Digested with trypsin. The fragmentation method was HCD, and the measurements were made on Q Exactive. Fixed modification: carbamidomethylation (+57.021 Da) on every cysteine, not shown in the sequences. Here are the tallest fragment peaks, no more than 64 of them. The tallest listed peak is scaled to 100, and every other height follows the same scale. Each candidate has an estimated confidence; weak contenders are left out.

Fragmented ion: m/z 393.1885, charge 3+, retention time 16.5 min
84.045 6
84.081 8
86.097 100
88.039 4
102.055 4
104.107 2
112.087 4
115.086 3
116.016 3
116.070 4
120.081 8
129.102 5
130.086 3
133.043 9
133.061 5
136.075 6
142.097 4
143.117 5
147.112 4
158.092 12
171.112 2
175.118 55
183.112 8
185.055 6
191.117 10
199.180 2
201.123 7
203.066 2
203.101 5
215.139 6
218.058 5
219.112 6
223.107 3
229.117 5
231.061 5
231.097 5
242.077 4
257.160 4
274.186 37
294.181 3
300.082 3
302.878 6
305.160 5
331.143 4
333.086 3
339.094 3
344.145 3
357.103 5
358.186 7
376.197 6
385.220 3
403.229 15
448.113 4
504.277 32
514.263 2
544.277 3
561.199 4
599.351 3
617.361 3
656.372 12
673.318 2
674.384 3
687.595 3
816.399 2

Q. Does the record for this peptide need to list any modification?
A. The answer is no.

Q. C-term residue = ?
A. Residue: arginine (R).

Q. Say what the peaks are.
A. 84.045 -> imm E-H2O | 86.097 -> imm L/I | 88.039 -> imm D | 102.055 -> imm E | 112.087 -> imm R-NH3 | 133.043 -> imm C(cam) | 143.117 -> internal GL-CO | 158.092 -> y(1)-NH3 | 171.112 -> internal GL | 175.118 -> y(1) | 201.123 -> a(2) | 203.066 -> internal DD-CO | 203.101 -> internal TE-CO | 215.139 -> internal LT | 218.058 -> internal CG | 229.117 -> b(2) | 231.061 -> internal DD | 231.097 -> internal TE | 257.160 -> y(2)-NH3 | 274.186 -> y(2) | 331.143 -> internal CGL | 333.086 -> internal DCG | 344.145 -> b(3) | 385.220 -> y(3)-H2O | 403.229 -> y(3) | 448.113 -> internal DDCG | 504.277 -> y(4) | 561.199 -> b(5) | 599.351 -> y(5)-H2O | 617.361 -> y(5) | 656.372 -> y(6)-H2O | 674.384 -> y(6) | 816.399 -> y(7)-H2O

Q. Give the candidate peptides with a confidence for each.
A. LDDCGLTEVR (confidence 99%)

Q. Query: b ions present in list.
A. b2, b3 and b5.

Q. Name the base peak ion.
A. m/z: 86.097 | Ion: imm L/I | Description: the immonium ion of leucine or isoleucine

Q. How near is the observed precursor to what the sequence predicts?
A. The calculated m/z is 393.1888, so the error is -0.7 ppm.

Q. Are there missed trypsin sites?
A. Zero.